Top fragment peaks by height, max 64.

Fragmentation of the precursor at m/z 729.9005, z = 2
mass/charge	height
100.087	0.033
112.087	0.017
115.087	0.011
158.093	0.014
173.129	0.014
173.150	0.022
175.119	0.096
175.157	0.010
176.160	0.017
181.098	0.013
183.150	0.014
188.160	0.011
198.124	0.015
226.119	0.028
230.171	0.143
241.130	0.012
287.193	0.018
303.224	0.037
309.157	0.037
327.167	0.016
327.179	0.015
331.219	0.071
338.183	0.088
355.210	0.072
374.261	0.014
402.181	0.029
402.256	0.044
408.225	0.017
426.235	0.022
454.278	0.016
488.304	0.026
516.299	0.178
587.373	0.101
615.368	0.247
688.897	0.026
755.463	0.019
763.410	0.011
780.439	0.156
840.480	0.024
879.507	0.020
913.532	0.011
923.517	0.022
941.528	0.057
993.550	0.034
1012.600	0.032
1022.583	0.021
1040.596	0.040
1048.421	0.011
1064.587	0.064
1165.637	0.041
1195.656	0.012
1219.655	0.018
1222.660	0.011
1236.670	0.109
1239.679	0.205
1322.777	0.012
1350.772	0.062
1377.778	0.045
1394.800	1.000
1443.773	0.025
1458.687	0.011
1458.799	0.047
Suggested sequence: [+229.1629]-TANVPQTVPM[+15.9949]R
ID confidence: 0.99
PTMs: a TMT 6/10/11-plex tag on the N-terminus and oxidation on M10
Molecular formula: C59[13C]4H108N17[15N]O19S
Matched intensity: 47%
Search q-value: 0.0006
Taxon: Homo sapiens
Neutral mass: 1457.786 Da
Order not fixed by the main ion series: P5-Q6, P9-M10
Peak annotations: immonium R-NH3 at 112.087; y1-NH3 at 158.093; y1 at 175.119; cleaved tag at 230.171; a1 at 303.224; internal PQT-H2O at 309.157; internal PQT at 327.167; b1 at 331.219; y3-CH4SO at 355.210; a2 at 374.261; y3-NH3 at 402.181; b2 at 402.256; internal VPQT at 426.235; y4-CH4SO at 454.278; a3 at 488.304; b3 at 516.299; a4 at 587.373; b4 at 615.368; y7-CH4SO at 780.439; b6 at 840.480; y8-CH4SO at 879.507; a7 at 913.532; b7-H2O at 923.517; b7 at 941.528; y9-CH4SO at 993.550; a8 at 1012.600; b8-H2O at 1022.583; b8 at 1040.596; y10-CH4SO at 1064.587; prec at 1458.799

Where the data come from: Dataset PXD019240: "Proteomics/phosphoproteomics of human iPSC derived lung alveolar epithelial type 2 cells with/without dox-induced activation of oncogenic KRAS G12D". The material is from Homo sapiens. Sample details: strain: iPSC line with NKX2-1 GFP and SFTPC tdTomato reporters; material: iPSC-derived alveolar epithelial type 2 cells; genotype: doxycycline-inducible KRAS G12D in AAVS1; extract: whole proteome; tmt mix: doxycycline vs vehicle. Proteins were subjected to digestion with trypsin. Acquisition instrument: Q Exactive HF-X. Multiply charged fragments may be listed at their singly charged m/z, since the data were charge-deconvoluted.